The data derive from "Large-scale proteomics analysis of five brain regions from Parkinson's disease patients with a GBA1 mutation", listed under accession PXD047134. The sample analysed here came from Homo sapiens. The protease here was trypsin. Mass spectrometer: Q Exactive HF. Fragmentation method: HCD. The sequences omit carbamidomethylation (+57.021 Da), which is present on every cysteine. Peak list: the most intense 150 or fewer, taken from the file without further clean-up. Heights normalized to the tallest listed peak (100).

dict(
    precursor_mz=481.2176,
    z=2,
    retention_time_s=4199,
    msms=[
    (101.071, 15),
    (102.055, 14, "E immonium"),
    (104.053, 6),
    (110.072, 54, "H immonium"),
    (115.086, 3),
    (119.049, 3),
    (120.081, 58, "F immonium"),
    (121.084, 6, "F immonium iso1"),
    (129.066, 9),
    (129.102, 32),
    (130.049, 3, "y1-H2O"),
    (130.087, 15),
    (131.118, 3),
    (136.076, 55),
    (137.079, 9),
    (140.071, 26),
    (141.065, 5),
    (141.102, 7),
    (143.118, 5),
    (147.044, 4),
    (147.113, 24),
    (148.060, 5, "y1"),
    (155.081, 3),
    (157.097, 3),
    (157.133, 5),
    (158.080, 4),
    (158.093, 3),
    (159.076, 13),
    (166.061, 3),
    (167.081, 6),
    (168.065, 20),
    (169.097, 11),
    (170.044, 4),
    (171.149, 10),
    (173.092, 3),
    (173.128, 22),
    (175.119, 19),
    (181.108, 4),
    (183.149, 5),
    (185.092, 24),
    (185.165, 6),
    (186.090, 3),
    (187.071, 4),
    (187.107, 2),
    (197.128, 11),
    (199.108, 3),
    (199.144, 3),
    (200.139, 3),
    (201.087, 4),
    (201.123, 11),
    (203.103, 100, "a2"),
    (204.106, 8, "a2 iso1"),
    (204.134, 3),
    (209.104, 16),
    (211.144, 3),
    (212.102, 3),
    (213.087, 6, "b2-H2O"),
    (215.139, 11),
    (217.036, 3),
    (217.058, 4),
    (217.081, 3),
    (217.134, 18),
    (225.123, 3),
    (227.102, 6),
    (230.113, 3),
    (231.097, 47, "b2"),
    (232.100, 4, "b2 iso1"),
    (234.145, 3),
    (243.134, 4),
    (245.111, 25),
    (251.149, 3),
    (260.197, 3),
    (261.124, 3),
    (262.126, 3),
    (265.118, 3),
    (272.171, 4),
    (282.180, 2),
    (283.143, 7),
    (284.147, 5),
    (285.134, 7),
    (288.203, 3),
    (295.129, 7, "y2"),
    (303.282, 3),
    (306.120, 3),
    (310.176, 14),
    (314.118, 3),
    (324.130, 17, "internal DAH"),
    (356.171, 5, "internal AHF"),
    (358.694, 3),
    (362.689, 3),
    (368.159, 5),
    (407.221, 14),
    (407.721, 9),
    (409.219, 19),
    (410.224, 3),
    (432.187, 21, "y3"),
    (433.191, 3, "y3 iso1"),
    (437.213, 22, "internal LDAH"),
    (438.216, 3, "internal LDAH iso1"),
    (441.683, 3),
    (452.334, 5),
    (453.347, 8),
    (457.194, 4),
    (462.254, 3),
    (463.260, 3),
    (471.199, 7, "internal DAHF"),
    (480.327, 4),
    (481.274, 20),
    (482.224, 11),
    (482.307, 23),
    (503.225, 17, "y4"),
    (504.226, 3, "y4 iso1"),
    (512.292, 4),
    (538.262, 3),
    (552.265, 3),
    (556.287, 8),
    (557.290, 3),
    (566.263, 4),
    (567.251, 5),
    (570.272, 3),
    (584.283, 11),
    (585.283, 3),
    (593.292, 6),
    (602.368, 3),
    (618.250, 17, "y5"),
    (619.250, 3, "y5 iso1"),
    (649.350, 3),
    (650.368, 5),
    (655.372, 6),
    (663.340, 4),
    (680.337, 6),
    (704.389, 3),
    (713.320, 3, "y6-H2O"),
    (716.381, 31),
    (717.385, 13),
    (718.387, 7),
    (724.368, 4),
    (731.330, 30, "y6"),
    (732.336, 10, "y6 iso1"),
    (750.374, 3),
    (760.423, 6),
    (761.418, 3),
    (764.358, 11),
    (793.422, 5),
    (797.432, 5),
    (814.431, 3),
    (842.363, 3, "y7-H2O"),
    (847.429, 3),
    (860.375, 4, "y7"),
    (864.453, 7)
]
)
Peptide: TELDAHFE (prob. 99%)
Elemental formula: C42H60N10O16; Monoisotopic mass: 960.4189 Da; Protein: Endophilin-B2 (SH3GLB2, Q9NR46); Location: 33-40; Organism: Homo sapiens; Termini: one end was not made by the enzyme